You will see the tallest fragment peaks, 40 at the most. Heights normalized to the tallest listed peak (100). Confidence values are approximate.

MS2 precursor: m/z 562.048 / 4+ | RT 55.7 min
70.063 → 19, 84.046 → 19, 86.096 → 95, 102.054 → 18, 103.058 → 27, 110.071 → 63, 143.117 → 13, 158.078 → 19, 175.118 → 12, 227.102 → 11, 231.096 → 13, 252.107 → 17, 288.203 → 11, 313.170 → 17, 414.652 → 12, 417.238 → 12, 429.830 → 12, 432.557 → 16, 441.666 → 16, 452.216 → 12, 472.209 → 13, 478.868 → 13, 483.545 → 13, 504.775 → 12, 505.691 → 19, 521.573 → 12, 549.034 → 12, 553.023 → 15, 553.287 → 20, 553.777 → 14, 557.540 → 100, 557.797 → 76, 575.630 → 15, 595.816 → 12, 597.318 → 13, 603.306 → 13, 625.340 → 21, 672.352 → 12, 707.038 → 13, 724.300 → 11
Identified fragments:
m/z 175.12: y1 +R
m/z 288.20: y2 +I
m/z 417.24: y3 +E
m/z 625.34: y5 +HA
m/z 313.17: y5(2+)
m/z 432.56: y11(3+)
m/z 672.35: y17(3+)
m/z 231.10: b2 +ET
m/z 595.82: b10-17(2+)
m/z 102.05: a1
m/z 557.54: prec-18(4+)
m/z 557.80: prec-17(4+)
m/z 252.11: internal NH
m/z 86.10: immonium L/I
m/z 110.07: immonium H
Rank 1: ETINHLLEKEDGIQHAEIR
Match confidence: 0.90
Mods: none
Calculated monoisotopic mass: 2244.1499 Da
Matched intensity: 57%
Cleavages seen: 6 of 18
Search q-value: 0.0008
Taxon: Haloferax mediterranei
Order not fixed by the main ion series: E1-T2, I3-E8, K9-Q14, H15-A16

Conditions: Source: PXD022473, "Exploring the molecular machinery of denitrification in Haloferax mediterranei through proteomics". Organism of origin: Haloferax mediterranei ATCC 33500. Sample details: strain: R-4 (ATCC 33500); material: membrane fraction (detergent micelles); genotype: wild type; treatment: anaerobic with 50 mM nitrate (denitrifying); time: 6 days anaerobic incubation; medium: 20% salt water with 0.5% yeast extract; extract: Triton X-100 solubilised membrane proteins; method: reversed-phase peptide LC, positive ESI QTOF, Auto MS/MS. Proteins were proteolysed with trypsin. Fragmentation by CID.